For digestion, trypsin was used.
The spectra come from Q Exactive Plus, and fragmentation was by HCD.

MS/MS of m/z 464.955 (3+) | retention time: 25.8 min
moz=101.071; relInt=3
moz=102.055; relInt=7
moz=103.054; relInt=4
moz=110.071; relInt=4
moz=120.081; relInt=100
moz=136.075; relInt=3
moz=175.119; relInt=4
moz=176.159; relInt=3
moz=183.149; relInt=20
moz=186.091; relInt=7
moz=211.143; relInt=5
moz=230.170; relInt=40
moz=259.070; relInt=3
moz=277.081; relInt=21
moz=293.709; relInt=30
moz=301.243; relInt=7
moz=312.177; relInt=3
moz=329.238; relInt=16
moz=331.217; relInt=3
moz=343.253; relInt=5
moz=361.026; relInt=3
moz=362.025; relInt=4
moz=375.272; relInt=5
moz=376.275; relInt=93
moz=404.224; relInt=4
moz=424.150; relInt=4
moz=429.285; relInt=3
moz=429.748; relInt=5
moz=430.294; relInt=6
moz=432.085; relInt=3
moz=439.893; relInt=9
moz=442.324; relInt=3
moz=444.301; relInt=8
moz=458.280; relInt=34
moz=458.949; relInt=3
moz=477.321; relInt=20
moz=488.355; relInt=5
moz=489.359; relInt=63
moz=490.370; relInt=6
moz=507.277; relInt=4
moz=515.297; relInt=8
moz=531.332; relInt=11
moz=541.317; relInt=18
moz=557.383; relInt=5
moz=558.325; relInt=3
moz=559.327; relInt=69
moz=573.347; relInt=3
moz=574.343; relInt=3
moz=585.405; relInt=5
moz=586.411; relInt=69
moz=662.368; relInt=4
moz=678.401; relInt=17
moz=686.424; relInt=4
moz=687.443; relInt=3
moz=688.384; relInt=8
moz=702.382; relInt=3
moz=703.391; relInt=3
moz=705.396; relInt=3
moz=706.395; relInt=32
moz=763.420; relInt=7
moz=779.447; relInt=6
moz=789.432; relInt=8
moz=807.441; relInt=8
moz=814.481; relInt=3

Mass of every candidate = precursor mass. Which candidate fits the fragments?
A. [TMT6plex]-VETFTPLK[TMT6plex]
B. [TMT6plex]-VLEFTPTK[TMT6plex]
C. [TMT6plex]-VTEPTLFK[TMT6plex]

It's A: [TMT6plex]-VETFTPLK[TMT6plex].

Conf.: very high
Interpreted peaks:
ion	m/z
imm(E)	102.055
imm(F)	120.081
int. PL-28	183.149
int. PL	211.143
whole tag	230.170
y3^2	293.709
a1	301.243
b1	329.238
y1	376.275
b2	458.280
parent-18^3	458.949
y2	489.359
a3	531.332
b3-18	541.317
b3	559.327
y3	586.411
a4	678.401
b4-18	688.384
b4	706.395
a5	779.447
b5-18	789.432
b5	807.441